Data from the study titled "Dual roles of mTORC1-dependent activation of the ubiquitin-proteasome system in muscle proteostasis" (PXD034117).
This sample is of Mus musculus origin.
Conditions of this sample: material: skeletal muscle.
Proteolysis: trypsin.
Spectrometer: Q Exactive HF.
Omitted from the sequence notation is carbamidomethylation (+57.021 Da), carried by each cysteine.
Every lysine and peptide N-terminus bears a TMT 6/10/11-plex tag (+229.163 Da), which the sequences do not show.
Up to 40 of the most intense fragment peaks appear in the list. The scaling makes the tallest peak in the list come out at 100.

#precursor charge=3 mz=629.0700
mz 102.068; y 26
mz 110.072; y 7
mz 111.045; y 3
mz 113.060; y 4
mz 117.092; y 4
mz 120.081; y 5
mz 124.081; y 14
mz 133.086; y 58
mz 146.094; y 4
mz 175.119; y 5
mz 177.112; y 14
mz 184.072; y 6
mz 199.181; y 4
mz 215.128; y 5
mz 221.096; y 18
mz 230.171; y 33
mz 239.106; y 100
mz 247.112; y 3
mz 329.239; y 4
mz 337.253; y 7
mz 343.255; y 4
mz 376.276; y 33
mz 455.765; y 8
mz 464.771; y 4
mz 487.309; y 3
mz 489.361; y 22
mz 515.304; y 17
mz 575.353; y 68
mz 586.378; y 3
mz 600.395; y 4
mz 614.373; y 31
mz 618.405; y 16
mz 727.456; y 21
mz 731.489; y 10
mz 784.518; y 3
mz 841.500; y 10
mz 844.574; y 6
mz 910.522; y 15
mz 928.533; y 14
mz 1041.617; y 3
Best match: VGEVLNSILLELK (high, 90%)
Molecular formula: C81[13C]8H155N17[15N]2O24
Calculated mass: 1884.1701 Da
Error: +9.6 ppm
Explained intensity: 39%
Bond coverage: 11 of 12
Source protein: Angiotensinogen (Agt, P11859)
Location: 412-424
Taxon: Mus musculus
Observed mass: 1884.188 Da
Interpreted peaks: {"whole tag": 230.171, "b1": 329.239, "y1": 376.276, "a3": 487.309, "y2": 489.361, "b3": 515.304, "a4": 586.378, "y3-H2O": 600.395, "b4": 614.373, "y3": 618.405, "b5": 727.456, "y4": 731.489, "b6": 841.500, "y5": 844.574, "b7-H2O": 910.522, "b7": 928.533, "b8": 1041.617}